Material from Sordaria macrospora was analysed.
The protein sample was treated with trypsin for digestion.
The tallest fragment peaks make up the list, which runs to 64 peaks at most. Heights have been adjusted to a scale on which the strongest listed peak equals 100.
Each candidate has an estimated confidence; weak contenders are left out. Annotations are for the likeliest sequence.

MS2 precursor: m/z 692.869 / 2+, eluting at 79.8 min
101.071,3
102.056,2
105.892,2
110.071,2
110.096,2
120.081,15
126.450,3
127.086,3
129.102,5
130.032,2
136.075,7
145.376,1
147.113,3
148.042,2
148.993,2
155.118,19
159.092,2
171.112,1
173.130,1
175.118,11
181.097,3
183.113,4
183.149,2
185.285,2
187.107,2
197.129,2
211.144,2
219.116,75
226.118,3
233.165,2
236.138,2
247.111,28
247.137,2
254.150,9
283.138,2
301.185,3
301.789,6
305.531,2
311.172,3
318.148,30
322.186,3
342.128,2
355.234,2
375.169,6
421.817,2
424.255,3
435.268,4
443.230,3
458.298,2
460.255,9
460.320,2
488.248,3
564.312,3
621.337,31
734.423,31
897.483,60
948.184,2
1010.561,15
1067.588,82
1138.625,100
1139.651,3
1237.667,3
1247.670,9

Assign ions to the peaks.
  175.118 y1+
  322.186 y2+
  435.268 y3+
  564.312 y4+
  621.337 y5+
  734.423 y6+
  897.483 y7+
  1010.561 y8+
  1067.588 y9+
  1138.625 y10+
  247.111 b2+
  318.148 b3+
  375.169 b4+
  488.248 b5+
  183.113 b2-CH4SO+
  254.150 b3-CH4SO+
  311.172 b4-CH4SO+
  424.255 b5-CH4SO+
  219.116 a2+
  460.255 a5+
  171.112 internal VA
  102.056 E immonium
  120.081 F immonium
  136.075 Y immonium

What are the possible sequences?
M[Oxidation]VAGLYLGEIFR
P(correct): 99%

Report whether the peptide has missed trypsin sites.
Zero missed sites.

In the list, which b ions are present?
b2, b3, b4 and b5.

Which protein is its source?
Phosphotransferase (SMACR_05818, A0A8S8ZJH6), residues 332 to 343.